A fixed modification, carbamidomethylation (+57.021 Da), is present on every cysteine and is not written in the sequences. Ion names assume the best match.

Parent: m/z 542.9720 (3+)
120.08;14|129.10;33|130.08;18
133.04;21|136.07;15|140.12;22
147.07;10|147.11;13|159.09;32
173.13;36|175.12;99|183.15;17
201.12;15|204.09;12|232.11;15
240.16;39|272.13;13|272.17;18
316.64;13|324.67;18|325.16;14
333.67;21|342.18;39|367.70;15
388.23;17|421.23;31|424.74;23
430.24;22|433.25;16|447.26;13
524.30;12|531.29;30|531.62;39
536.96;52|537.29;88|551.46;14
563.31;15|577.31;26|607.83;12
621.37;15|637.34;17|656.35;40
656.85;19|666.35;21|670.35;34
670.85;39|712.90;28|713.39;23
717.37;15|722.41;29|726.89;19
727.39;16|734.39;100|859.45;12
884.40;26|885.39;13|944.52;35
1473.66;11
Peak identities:
| m/z | ion |
|---|---|
| 175.12 | y_1 |
| 637.34 | y_4 |
| 734.39 | y_5 |
| 367.70 | y_5(2+) |
| 944.52 | y_7 |
| 342.18 | b_5(2+) |
| 577.31 | b_9(2+) |
| 670.35 | b_10(2+) |
| 726.89 | b_11(2+) |
| 717.37 | y_5-NH3 |
| 333.67 | b_5-NH3(2+) |
| 536.96 | precursor-H2O(3+) |
| 537.29 | precursor-NH3(3+) |
| 136.07 | imm. Y |
| 159.09 | imm. W |
| 670.85 | b_10(2+)+i |
Candidate sequences: {"QRQNRPIPYWIR": "99%"}
Modified residues: none | Chemical formula: C74H115N25O17 | Calculated mass: 1625.8903 Da | Precursor error: +2.4 ppm | Share of listed intensity explained: 44%

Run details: Protein cleavage by trypsin. For these measurements the instrument was Orbitrap Exploris 480 and fragmentation was done by HCD.